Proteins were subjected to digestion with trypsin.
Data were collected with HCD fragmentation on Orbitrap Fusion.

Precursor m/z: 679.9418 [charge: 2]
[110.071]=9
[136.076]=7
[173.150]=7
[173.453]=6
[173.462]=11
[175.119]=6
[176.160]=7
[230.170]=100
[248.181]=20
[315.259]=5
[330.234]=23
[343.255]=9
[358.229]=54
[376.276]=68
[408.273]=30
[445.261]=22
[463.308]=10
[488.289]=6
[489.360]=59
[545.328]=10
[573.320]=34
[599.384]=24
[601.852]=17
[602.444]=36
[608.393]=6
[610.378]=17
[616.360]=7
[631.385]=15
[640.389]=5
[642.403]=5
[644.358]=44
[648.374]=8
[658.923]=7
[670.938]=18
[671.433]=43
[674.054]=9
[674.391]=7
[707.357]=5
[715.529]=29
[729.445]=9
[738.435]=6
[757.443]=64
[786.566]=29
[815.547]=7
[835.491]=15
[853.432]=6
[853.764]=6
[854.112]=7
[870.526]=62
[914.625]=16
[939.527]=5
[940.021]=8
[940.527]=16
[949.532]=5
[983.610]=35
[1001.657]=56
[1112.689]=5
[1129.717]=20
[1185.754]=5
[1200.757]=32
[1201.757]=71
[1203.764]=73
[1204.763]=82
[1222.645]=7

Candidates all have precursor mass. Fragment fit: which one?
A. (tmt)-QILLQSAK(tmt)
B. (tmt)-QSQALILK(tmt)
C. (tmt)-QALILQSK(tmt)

Best fit: B
Series b and y, matched ions: 4 for A, 14 for B and 5 for C.

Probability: 99%
Marked peaks:
y1	376.276
y2	489.360
y3	602.444
y4	715.529
y5	786.566
y6	914.625
y7	1001.657
b1	358.229
b2	445.261
b3	573.320
b4	644.358
b5	757.443
b6	870.526
b7	983.610
a1	330.234
a3	545.328
a4	616.360
a5	729.445
precursor-H2O 2+	670.938
precursor-NH3 2+	671.433
intact tag	230.170